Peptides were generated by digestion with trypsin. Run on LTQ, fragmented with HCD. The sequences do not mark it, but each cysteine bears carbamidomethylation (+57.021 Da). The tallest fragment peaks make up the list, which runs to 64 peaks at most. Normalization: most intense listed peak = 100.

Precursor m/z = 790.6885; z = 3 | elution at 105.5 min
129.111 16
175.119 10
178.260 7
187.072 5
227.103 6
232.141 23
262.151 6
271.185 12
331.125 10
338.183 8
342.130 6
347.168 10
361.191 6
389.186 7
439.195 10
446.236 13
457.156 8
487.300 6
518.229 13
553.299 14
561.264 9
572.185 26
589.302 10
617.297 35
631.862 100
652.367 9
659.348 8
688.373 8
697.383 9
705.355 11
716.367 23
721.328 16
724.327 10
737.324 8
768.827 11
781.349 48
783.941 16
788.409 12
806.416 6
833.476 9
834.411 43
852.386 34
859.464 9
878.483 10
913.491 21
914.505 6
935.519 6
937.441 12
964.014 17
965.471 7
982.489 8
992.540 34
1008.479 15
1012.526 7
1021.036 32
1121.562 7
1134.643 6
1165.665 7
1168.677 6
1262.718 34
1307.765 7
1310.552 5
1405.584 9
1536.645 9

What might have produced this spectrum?
  TAHEPNALPEDDDLAGYDVN[Deamidated]GR 99%

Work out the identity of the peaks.
y7 (781.349), b8 (834.411), y8 (852.386), int(PEDDD) (572.185), y2 (232.141), b7 (721.328), y4 (446.236), y14++ (768.827), y3 (347.168), b4 (439.195), y1 (175.119), y6 (724.327), y5 (561.264), b13 (1405.584), y14 (1536.645), int(PEDD) (457.156), y9 (965.471), int(PED) (342.130), a8 (806.416), y12 (1310.552)

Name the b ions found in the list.
b4, b7, b8 and b13.

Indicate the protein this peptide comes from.
Hypothetical conserved protein (RHE_CH00117, Q2KDZ4), residues 2 to 23.

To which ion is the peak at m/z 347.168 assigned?
Assignment for m/z 347.168: y3, i.e. the last 3 residues (NGR), charge 1+.